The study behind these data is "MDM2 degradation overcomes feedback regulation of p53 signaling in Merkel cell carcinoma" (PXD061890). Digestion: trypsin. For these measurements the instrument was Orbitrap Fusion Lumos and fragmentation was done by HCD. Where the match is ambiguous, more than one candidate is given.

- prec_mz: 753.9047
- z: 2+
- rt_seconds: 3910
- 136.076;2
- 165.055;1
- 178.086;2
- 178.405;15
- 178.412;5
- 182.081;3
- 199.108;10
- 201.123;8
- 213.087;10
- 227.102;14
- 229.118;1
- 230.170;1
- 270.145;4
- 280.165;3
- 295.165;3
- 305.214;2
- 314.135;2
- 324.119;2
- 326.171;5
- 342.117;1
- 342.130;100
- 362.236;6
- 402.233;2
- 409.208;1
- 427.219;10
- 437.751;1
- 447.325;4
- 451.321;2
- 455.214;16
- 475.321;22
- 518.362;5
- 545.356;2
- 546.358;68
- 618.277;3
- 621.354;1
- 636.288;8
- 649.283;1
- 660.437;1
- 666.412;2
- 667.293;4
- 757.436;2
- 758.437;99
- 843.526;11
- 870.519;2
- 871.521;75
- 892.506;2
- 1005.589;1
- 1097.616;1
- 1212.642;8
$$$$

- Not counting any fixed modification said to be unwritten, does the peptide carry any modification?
  Yes, a TMTpro tag on the N-terminus.

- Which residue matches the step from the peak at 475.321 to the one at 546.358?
  The two peaks differ by 71.037; this matches alanine (A), residue mass 71.037.

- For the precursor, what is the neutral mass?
  The expression (m/z − 1.00728) × 2 evaluates to 1505.795 Da.

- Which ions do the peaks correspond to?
  y1 (182.081), y2 (295.165), y5 (636.288), b1 (362.236), b2 (475.321), b3 (546.358), b5 (758.437), b6 (871.521), b8 (1097.616), b9 (1212.642), y5-H2O (618.277), a2 (447.325), a3 (518.362), a6 (843.526), internal PE-CO (199.108), internal DL-CO (201.123), internal PD (213.087), internal PE (227.102), internal DL (229.118), internal PED-H2O (324.119), internal PDL (326.171), internal PED (342.130), internal DLPE (455.214), internal PDLPED (667.293), immonium Y (136.076), cleaved tag (305.214)

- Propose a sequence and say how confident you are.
  - [+304.2071]-GLAPDLPEDLY, 99%

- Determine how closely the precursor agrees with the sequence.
  With a calculated m/z of 753.9042, the error comes to +0.7 ppm.

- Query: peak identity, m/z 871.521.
  You are looking at b6 at m/z 871.521, which corresponds to the first 6 residues (GLAPDL), charge 1+.

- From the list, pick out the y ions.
  y1, y2 and y5.